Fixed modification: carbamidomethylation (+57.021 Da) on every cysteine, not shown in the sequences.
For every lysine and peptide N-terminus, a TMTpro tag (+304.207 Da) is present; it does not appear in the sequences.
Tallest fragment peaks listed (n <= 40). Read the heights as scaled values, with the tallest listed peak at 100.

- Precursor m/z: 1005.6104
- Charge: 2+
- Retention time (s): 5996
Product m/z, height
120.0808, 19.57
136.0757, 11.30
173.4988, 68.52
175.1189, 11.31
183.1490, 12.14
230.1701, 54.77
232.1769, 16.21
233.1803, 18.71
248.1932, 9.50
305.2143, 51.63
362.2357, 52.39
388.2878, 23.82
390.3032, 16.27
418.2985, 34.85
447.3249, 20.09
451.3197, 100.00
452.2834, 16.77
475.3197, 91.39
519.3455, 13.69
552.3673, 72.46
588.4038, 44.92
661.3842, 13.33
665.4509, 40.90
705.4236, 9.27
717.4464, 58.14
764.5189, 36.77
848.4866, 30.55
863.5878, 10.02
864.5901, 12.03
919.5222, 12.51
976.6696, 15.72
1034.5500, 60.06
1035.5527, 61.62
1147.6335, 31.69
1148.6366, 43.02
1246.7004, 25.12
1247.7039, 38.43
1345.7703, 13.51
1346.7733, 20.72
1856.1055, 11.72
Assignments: y1+ at 451.3197, y2+ at 552.3673, y3+ at 665.4509, y4+ at 764.5189, y5+ at 863.5878, y6+ at 976.6696, b1+ at 362.2357, b2+ at 475.3197, b3+ at 588.4038, b4+ at 717.4464, b5+ at 848.4866, b6+ at 919.5222, b7+ at 1034.5500, b8+ at 1147.6335, b9+ at 1246.7004, b10+ at 1345.7703, a2+ at 447.3249, tag ion at 305.2143, b7+ 13C at 1035.5527, b8+ 13C at 1148.6366, b9+ 13C at 1247.7039, b10+ 13C at 1346.7733
Top candidate: GIIEMADLVVITK
Reliability: 99%
Modifications: only the fixed ones
Molecular formula: C79[13C]14H162N16[15N]4O25S
Monoisotopic mass: 2009.2092 Da
Precursor mass error: -1.5 ppm
Cleavages seen: 12 of 12
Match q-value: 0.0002
Protein match: Metabolism of cobalamin associated A (Mmaa, A0ABK0LT57)
Protein positions: 275-287
Protein's organism: Rattus norvegicus
Measured neutral mass: 2009.206 Da
Order taken from the database: none

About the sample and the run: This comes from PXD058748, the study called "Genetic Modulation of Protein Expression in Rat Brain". The sample was obtained from Rattus norvegicus. Sample details: material: whole brain. Protease for the digest: trypsin. Run on Orbitrap Fusion, fragmented with HCD.